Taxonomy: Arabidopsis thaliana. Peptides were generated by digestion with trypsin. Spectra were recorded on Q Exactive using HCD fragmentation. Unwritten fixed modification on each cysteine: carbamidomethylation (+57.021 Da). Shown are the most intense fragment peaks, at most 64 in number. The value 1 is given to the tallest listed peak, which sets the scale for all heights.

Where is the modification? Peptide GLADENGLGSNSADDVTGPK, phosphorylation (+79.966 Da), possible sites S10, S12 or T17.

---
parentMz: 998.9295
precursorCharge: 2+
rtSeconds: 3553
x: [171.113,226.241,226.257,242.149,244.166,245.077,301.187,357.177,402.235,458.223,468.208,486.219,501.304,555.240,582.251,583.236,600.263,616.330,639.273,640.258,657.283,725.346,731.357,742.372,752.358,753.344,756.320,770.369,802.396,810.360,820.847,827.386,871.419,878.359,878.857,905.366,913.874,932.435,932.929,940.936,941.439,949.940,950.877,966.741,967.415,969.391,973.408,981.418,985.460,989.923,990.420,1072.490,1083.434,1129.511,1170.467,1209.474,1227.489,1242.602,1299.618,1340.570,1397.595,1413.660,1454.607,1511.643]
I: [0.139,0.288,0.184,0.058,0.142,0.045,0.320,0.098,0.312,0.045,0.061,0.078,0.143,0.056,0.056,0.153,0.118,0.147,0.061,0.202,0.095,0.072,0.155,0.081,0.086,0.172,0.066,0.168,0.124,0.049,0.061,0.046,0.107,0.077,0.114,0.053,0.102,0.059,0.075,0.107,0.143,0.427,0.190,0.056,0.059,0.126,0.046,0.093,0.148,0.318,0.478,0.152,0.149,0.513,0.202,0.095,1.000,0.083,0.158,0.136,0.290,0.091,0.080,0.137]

Localization to S12 is in line with y9 at 969.391 and y10 at 1083.434; localization to S10 is not. There is a fit between y4 at 402.235, y6 at 616.330 and y7 at 731.357 and S12, and none between y4 at 402.235, y6 at 616.330 and y7 at 731.357 and T17. The peptide is GLADENGLGSNS[Phospho]ADDVTGPK, with the modification on S12.

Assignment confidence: near certain
Peak annotations: y2 = 244.17, y3 = 301.19, y4 = 402.24, y5 = 501.30, y6 = 616.33, y7 = 731.36, y8 = 802.40, y9 = 969.39, y10 = 1083.43, y11 = 1170.47, y12 = 1227.49, y13 = 1340.57, y14 = 1397.60, y15 = 1511.64, y15 2+ = 756.32, y16 2+ = 820.85, y17 2+ = 878.36, y18 2+ = 913.87, b2 = 171.11, b3 = 242.15, b4 = 357.18, b5 = 486.22, b6 = 600.26, b7 = 657.28, b8 = 770.37, b9 = 827.39, y9-H3PO4 = 871.42, y10-H3PO4 = 985.46, y11-H3PO4 = 1072.49, y12-H3PO4 = 1129.51, y12-H2O = 1209.47, y13-H3PO4 = 1242.60, y14-H3PO4 = 1299.62, y15-H3PO4 = 1413.66, y18-NH3 2+ = 905.37, b5-H2O = 468.21, b6-H2O = 582.25, b6-NH3 = 583.24, b7-H2O = 639.27, b7-NH3 = 640.26, b8-H2O = 752.36, b8-NH3 = 753.34, b9-NH3 = 810.36, a5 = 458.22, a8 = 742.37, p-H3PO4 2+ = 949.94, p-H2O 2+ = 989.92, p-NH3 2+ = 990.42, internal DE = 245.08, y17 2+ isotope = 878.86